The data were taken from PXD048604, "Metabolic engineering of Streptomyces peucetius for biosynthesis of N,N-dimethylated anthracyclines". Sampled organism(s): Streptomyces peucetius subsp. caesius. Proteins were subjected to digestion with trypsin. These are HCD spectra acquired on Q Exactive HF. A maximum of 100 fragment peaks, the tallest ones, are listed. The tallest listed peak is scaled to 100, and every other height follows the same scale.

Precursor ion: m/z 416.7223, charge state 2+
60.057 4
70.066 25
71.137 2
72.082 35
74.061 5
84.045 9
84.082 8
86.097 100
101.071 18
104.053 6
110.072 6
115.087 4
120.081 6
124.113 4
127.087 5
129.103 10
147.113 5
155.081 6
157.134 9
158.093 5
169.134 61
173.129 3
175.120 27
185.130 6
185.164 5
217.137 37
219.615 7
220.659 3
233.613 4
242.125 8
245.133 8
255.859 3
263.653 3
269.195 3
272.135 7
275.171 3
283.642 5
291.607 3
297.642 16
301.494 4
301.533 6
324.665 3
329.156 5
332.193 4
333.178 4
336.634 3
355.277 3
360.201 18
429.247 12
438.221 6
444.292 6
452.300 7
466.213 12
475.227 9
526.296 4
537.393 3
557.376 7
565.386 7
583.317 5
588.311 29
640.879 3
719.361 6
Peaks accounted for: 175.12: y1; 360.20: y3; 475.23: y4; 588.31: y5; 719.36: y6; 245.13: b2; 158.09: y1-NH3; 217.14: a2; 86.10: Imm-L/I; 104.05: Imm-M
Sequence: LMLDNAR
Match confidence: 99%
Alternative assignments: none in contention
Modified residues: none
Formula: C34H61N11O11S
Cleavages seen: 5 of 6
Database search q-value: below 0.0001
Order not fixed by the main ion series: N5-A6